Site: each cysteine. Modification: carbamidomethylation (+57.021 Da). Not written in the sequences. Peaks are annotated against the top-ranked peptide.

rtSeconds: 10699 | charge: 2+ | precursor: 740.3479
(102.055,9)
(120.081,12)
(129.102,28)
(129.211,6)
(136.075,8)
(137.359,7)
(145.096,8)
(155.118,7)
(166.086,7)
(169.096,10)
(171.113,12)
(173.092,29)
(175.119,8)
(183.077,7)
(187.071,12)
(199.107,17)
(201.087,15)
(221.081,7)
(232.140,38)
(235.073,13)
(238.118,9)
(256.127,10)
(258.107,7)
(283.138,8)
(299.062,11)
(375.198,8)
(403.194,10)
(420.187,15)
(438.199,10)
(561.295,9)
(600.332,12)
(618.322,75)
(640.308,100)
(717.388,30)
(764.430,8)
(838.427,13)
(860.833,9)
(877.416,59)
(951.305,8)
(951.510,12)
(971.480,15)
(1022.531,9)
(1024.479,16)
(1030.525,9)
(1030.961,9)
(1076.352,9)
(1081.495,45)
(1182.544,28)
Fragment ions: 640.308 = y12^2 | 618.322 = y6 | 877.416 = y8 | 1081.495 = y10 | 232.140 = y2 | 717.388 = y7 | 173.092 = a2 | 1182.544 = y11 | 199.107 = PT internal | 1024.479 = y9 | 201.087 = b2 | 120.081 = F immonium | 171.113 = PT-28 internal | 187.071 = EG internal | 256.127 = PTG internal | 438.199 = b5-18 | 403.194 = PTGF internal | 169.096 = AP internal | 238.118 = PTG-18 internal | 561.295 = y5 | 102.055 = a1 | 175.119 = y1 | 183.077 = b2-18
Suggested sequence: EAPTGFCVGSIEGR
Probability correct: 99%
Modified residues: only the fixed ones; Molecular formula: C62H98N18O22S; Monoisotopic mass: 1478.6824 Da; Precursor error: -0.8 ppm; Matched intensity: 69%; Cleavages seen: 10 of 13; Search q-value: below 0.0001; Source protein: Uncharacterized protein (TRIADDRAFT_27419, B3S1B7); Position in protein: 211-224; Observed mass: 1478.681 Da

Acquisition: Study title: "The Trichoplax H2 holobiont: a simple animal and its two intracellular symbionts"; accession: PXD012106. Organism of origin: Trichoplax sp. H2. Sample conditions: material: whole animals. The digest was prepared with trypsin. The mass spectrometer used was Q Exactive, with HCD as the fragmentation method.